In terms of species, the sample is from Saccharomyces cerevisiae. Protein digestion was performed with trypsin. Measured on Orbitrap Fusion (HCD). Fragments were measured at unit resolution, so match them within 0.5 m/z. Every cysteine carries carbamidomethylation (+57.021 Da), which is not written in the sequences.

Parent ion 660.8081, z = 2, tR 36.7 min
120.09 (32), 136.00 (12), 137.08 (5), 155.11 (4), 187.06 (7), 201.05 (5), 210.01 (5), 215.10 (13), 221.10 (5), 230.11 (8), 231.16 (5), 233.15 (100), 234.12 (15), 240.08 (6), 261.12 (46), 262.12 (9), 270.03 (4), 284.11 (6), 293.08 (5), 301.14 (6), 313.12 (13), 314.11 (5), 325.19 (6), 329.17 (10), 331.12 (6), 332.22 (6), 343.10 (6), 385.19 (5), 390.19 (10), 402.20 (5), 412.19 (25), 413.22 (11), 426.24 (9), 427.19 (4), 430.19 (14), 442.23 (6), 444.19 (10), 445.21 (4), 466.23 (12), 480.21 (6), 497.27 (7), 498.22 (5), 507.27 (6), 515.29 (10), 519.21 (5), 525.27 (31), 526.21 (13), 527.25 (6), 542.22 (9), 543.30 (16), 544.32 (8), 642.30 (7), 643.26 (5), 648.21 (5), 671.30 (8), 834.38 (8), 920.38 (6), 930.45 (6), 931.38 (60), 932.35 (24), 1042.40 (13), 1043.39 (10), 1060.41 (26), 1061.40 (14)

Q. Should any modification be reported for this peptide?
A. Yes, record a heavy SILAC label on K10.

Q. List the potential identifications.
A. FIEPYEEEEK[Label:13C(6)15N(2)]
ID confidence: very strong

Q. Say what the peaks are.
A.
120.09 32 none
136.00 12 imm(Y)
137.08 5 none
155.11 4 y1
187.06 7 none
201.05 5 none
210.01 5 none
215.10 13 none
221.10 5 none
230.11 8 none
231.16 5 none
233.15 100 a2
234.12 15 none
240.08 6 none
261.12 46 b2
262.12 9 none
270.03 4 none
284.11 6 y2
293.08 5 none
301.14 6 none
313.12 13 none
314.11 5 none
325.19 6 none
329.17 10 none
331.12 6 none
332.22 6 none
343.10 6 none
385.19 5 none
390.19 10 b3
402.20 5 none
412.19 25 none
413.22 11 y3
426.24 9 none
427.19 4 none
430.19 14 none
442.23 6 none
444.19 10 none
445.21 4 none
466.23 12 y7^2+
480.21 6 none
497.27 7 none
498.22 5 none
507.27 6 none
515.29 10 none
519.21 5 none
525.27 31 y4-17
526.21 13 y4-17 isotope
527.25 6 none
542.22 9 y4
543.30 16 none
544.32 8 none
642.30 7 none
643.26 5 none
648.21 5 none
671.30 8 y5
834.38 8 y6
920.38 6 none
930.45 6 none
931.38 60 y7
932.35 24 y7 isotope
1042.40 13 y8-18
1043.39 10 none
1060.41 26 y8
1061.40 14 y8 isotope

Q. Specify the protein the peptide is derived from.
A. Serine palmitoyltransferase 1 (LCB1, P25045), residues 481 to 490.

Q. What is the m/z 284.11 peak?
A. That's y2 at m/z 284.11, in other words the last 2 residues (EK), charge 1+.

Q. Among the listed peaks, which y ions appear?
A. y1, y2, y3, y4, y5, y6, y7 and y8.

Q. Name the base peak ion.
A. m/z 233.15: a2, the first 2 residues (FI), charge 1+, minus CO.